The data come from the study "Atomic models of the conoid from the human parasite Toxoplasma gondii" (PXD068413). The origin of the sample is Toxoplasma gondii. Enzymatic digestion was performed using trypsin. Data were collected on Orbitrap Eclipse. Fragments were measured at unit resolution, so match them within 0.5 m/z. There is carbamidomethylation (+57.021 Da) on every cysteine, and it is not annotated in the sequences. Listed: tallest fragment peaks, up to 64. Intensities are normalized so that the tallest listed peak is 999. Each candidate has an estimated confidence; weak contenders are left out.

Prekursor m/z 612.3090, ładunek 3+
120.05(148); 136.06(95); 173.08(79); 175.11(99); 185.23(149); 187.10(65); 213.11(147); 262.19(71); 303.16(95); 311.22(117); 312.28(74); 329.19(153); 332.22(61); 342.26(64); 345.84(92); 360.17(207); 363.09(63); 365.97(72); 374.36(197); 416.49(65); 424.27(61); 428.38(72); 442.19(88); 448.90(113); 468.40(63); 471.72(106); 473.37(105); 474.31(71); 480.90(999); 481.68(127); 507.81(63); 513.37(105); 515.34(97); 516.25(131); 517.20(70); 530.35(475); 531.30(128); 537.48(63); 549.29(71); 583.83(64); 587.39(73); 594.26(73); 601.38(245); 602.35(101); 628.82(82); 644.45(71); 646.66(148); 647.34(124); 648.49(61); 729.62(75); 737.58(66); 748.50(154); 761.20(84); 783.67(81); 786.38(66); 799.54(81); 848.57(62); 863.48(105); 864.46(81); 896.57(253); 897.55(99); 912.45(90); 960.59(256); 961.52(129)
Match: LSQLAFGSAPDM[Oxidation]AGVAAGR
Confidence: 0.99
Alternative assignments: nothing close
PTMs: oxidation on M12; Formula: C78H127N23O26S; Intensity explained: 50%; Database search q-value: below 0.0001; From protein: Uncharacterized protein (TGME49_286600, S8FBH9); Position in protein: 60-78; Order taken from the database: L1-Q3, F6-S8, A17-G18
Ions assigned: Imm-F (120.05), y1 (175.11), y3 (303.16), b3-H2O (311.22), b3 (329.19), y4 (374.36), b4 (442.19), y5 (473.37), y10 2+ (480.90), b5 (513.37), y11 2+ (516.25), y6 (530.35), y6 isotope (531.30), y7 (601.38), y7 isotope (602.35), b13-H2O 2+ (644.45), y8 (748.50), y9 (863.48), y10 (960.59), y10 isotope (961.52)